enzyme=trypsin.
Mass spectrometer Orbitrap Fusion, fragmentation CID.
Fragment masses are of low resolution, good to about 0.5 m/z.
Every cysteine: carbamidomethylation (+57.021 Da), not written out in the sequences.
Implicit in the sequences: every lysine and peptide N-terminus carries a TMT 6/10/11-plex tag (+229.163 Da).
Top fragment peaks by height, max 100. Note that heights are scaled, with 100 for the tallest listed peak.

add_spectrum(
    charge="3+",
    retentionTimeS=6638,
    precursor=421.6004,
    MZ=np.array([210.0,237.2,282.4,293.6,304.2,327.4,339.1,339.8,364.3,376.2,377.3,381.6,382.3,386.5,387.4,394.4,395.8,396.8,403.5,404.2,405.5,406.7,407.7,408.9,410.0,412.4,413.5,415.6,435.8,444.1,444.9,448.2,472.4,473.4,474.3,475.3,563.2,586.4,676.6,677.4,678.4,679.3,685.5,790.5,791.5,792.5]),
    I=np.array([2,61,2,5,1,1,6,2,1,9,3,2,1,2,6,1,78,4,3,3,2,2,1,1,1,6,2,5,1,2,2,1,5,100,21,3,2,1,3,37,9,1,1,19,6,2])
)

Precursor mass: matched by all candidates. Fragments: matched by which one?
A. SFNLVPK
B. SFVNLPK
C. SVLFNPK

The answer is B, SFVNLPK.

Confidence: 90%
Fragment annotation:
ion	m/z
y1 +K	376.2
y2 +P	473.4
y2(2+)	237.2
b4	677.4
b5 +L	790.5
b5(2+)	395.8
y1 13C	377.3
y2 13C	474.3
b4 13C	678.4
b5 13C	791.5